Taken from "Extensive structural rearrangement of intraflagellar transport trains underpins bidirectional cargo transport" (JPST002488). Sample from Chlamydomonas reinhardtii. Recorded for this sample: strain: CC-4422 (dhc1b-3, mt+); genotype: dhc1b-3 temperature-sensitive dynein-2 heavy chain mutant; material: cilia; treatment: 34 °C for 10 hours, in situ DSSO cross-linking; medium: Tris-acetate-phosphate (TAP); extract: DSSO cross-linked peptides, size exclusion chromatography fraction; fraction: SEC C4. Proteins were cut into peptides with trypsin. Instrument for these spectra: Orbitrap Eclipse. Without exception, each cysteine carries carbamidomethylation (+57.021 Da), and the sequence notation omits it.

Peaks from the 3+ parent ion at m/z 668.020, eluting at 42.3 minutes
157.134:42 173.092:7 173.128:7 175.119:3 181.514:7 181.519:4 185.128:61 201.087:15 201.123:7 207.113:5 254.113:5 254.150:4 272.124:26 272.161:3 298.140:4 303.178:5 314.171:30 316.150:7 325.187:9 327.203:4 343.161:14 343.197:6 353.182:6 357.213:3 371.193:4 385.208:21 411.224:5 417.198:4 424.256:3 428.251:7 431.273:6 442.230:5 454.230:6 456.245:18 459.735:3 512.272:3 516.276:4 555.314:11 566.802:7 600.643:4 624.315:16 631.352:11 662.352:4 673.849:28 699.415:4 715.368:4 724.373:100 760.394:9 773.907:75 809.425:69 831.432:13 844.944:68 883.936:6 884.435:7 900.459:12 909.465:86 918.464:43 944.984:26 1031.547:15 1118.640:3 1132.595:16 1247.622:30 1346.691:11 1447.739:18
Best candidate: LAEAAVTVDTLSAEAEKQR
Posterior probability: 99%
Runners-up: none
PTMs: none
Theoretical neutral mass: 2001.0378 Da
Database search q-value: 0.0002
Residues whose order the peaks leave open: A15-E16
Assigned peaks: 157.13 is a2, 173.09 is int. AE-CO, 173.13 is int. VT-CO, 175.12 is y1, 185.13 is b2, 201.09 is int. AE, 201.12 is int. VT, 254.11 is int. AEA-H2O, 254.15 is int. AVT-H2O, 272.12 is int. AEA, 272.16 is int. AVT, 298.14 is int. TVD-H2O, 303.18 is y2, 314.17 is b3, 316.15 is int. TVD, 343.16 is int. AEAA, 343.20 is int. AAVT, 357.21 is a4, 371.19 is int. EAAV, 385.21 is b4, 417.20 is int. TVDT, 428.25 is a5, 431.27 is y3, 456.25 is b5, 459.74 is y8 2+, 516.28 is y9 2+, 555.31 is b6, 566.80 is y10 2+, 624.32 is y11 2+, 631.35 is y5, 673.85 is y12 2+, 715.37 is y13-H2O 2+, 724.37 is y13 2+, 760.39 is y6, 773.91 is y14 2+, 809.43 is y15 2+, 831.43 is y7, 844.94 is y16 2+, 900.46 is y8-H2O, 909.47 is y17 2+, 918.46 is y8, 944.98 is y18 2+, 1031.55 is y9, 1132.60 is y10, 1247.62 is y11, 1346.69 is y12, 1447.74 is y13